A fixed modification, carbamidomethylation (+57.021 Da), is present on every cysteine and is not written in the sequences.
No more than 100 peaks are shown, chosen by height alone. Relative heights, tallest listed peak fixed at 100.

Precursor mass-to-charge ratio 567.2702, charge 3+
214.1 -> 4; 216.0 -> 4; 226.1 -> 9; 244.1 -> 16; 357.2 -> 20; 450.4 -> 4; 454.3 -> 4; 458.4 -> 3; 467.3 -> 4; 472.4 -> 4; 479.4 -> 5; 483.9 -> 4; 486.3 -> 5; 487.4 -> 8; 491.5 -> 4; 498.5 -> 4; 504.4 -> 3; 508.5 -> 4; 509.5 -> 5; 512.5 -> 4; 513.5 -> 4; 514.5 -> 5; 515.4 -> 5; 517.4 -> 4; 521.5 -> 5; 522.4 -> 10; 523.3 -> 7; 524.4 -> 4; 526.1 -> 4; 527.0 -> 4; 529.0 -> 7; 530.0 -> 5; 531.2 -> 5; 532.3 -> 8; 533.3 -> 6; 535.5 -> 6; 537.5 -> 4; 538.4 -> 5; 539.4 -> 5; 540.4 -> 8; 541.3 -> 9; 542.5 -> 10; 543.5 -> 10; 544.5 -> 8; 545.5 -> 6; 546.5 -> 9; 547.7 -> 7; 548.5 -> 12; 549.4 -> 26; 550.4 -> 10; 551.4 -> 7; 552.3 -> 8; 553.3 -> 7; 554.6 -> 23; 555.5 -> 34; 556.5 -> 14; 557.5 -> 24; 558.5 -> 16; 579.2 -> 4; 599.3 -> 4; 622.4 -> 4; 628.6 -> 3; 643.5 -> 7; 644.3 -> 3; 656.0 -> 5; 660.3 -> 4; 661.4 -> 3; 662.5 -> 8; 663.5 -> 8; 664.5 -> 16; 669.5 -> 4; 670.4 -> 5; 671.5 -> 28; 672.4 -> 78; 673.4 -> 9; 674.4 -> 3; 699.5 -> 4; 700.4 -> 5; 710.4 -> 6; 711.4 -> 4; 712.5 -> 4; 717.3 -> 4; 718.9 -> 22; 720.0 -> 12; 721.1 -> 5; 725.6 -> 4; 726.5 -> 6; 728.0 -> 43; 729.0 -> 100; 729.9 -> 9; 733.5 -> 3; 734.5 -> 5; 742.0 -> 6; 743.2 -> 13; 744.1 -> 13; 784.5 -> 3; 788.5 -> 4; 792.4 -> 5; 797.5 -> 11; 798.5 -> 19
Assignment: NEIGELAGTVEHM(+15.99)QR - 0.98
Precursor error: -6.3 ppm | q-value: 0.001 | Residues the ladder does not order: N1-E2, G4-E11, H12-R15
Assignments: 729.0 is y13++; 672.4 is y12++; 557.5 is b11++; 357.2 is b3+; 244.1 is b2+; 226.1 is b2-H2O+ or y3++

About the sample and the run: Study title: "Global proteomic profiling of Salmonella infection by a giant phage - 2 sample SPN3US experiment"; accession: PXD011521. The digesting enzyme was trypsin. Mass spectrometer: LTQ Orbitrap Velos. Fragment masses are of low resolution, good to about 0.5 m/z.